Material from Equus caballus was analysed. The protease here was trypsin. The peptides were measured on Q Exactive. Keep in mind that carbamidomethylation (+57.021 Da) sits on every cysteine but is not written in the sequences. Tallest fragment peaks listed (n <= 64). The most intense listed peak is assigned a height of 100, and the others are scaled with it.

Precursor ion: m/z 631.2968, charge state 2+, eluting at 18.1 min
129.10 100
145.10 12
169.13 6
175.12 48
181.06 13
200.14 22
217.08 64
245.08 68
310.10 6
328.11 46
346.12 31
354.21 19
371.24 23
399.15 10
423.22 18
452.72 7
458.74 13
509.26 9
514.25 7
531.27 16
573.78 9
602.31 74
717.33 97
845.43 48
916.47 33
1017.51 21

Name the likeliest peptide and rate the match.
DETAKDACPVR
Reliability: 0.99

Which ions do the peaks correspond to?
175.12 → y1
371.24 → y3
531.27 → y4
602.31 → y5
717.33 → y6
845.43 → y7
423.22 → y7^2
916.47 → y8
458.74 → y8^2
1017.51 → y9
509.26 → y9^2
573.78 → y10^2
245.08 → b2
346.12 → b3
354.21 → y3-NH3
514.25 → y4-NH3
328.11 → b3-H2O
399.15 → b4-H2O
217.08 → a2
200.14 → internal-AK